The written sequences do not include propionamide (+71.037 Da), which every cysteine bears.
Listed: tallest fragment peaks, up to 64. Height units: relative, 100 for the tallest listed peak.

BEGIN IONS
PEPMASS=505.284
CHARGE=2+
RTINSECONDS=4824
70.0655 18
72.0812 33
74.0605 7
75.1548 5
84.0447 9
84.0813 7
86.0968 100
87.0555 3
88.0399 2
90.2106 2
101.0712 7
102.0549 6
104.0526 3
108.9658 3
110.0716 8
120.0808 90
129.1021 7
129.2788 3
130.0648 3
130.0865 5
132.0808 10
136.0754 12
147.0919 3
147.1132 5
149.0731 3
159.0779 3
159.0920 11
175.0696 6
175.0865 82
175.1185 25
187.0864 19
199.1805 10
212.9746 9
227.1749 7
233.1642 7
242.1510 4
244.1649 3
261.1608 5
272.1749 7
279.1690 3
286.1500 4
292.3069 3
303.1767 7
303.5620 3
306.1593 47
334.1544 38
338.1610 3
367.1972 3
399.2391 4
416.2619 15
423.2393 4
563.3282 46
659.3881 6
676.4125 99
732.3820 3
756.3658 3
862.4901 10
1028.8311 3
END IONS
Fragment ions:
m/z 175.1185: y1
m/z 303.1767: y2
m/z 416.2619: y3
m/z 563.3282: y4
m/z 676.4125: y5
m/z 862.4901: y6
m/z 334.1544: b2
m/z 286.1500: y2-NH3
m/z 659.3881: y5-NH3
m/z 423.2393: y6-NH3^2
m/z 306.1593: a2
m/z 233.1642: internal LF-CO
m/z 242.1510: internal LQ
m/z 261.1608: internal LF
m/z 84.0447: Q-NH3 immonium
m/z 86.0968: L/I immonium
m/z 101.0712: Q immonium
m/z 120.0808: F immonium
m/z 159.0920: W immonium
Top hit: FWLFLQR
Est. probability: 99%
Theoretical neutral mass: 1008.5545 Da; Cleavages seen: 6 of 6; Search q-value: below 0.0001; Neutral mass: 1008.553 Da

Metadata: The specimen is from Bos taurus. The sample: strain: German Holstein; material: kidney cortex and medulla; medium: total mixed ration, 15% crude protein. enzyme=trypsin. The instrument used was Q Exactive HF.